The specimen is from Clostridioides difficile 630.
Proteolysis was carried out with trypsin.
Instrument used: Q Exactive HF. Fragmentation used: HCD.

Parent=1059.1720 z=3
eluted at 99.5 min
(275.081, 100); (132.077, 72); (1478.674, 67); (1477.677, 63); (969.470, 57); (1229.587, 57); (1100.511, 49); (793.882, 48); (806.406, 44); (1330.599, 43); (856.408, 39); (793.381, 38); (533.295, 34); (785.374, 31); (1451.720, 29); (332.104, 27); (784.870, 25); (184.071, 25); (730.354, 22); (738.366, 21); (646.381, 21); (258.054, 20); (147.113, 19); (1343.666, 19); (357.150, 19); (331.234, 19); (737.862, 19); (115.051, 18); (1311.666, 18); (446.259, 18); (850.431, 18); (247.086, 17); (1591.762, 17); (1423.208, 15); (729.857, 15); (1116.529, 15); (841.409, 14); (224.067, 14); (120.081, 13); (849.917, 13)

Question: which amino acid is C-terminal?
Lysine, symbol K.

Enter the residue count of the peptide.
It contains 27 residues.

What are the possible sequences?
1) NC(cam)GPSLARPYINNQIFTEMYC(cam)LSDALK | 98%

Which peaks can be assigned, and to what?
120.081  immonium F
147.113  y1
247.086  a2
258.054  b2-NH3
275.081  b2
331.234  y3
332.104  b3
357.150  int(NNQ)
446.259  y4
533.295  y5
646.381  y6
730.354  int(PYINNQ)
784.870  b14-NH3++
785.374  b14-NH3++ 13C
793.381  b14++
793.882  b14++ 13C
806.406  y7
841.409  b15-NH3++
849.917  b15++
856.408  b8
969.470  y8
1100.511  y9
1116.529  b10
1229.587  b11
1330.599  y11
1343.666  b12
1477.677  y12
1478.674  y12 13C